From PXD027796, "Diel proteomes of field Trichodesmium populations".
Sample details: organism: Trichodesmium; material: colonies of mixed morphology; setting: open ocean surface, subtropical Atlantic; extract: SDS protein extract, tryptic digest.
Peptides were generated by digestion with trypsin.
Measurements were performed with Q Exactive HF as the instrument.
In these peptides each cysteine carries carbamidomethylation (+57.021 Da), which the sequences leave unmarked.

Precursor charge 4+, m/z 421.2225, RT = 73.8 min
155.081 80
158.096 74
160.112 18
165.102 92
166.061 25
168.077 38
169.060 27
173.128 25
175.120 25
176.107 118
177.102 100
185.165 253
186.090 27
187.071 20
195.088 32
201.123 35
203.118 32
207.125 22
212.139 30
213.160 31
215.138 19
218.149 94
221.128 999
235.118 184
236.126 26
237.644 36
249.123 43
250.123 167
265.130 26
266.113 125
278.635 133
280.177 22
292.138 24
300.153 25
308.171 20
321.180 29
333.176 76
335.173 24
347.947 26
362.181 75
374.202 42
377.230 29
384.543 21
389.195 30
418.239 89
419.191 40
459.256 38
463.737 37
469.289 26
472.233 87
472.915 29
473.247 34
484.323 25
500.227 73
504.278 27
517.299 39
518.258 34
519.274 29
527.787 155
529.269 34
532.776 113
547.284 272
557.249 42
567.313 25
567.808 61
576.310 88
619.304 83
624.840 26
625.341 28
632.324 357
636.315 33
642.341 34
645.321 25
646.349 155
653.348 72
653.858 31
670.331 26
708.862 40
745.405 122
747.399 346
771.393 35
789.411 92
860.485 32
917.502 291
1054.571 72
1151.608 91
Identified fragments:
221.128: a2
747.399: y6
917.502: y8
547.284: y4
235.118: int. PH
646.349: y5
527.787: y9^2+
1151.608: y10
418.239: y3
576.310: y10^2+
155.081: int. GP
653.348: y12^2+
1054.571: y9
249.123: b2
374.202: y6^2+
708.862: y13-17^2+
459.256: y8^2+
201.123: int. TV
529.269: y4-18
860.485: y7
195.088: int. HG
389.195: int. GPPH
519.274: y9-17^2+
625.341: y11^2+ 13C
624.840: y11^2+
173.128: int. TV-28
567.313: y10-18^2+
292.138: int. PHG
207.125: int. PH-28
384.543: y10^3+
308.171: int. HGI
215.138: int. IT
ID: TFQGPPHGITVERDK
Estimated probability: 99%
PTMs: none; Molecular formula: C74H116N22O23; Matched intensity: 51%; Cleavages seen: 11 of 14; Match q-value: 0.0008